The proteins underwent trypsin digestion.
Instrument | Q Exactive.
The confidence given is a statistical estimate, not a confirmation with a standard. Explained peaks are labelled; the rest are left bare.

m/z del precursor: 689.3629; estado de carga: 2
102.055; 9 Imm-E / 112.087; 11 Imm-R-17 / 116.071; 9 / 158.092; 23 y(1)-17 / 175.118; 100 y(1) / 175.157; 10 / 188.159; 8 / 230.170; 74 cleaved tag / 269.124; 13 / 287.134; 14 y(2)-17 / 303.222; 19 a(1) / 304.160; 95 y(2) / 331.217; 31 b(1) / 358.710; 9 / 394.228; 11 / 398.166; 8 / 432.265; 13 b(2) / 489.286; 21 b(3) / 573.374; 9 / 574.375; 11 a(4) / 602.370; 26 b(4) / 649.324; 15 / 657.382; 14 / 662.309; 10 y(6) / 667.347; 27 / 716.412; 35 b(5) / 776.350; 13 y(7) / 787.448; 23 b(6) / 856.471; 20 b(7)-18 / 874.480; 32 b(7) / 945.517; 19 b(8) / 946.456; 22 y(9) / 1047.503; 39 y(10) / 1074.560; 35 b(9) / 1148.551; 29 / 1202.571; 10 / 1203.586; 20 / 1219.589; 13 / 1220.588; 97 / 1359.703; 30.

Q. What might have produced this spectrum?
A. [TMT6plex]-TTGLNASAEER (secure, 99%)

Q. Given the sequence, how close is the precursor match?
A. m/z calculated: 689.3622. Resulting error: +1.0 ppm.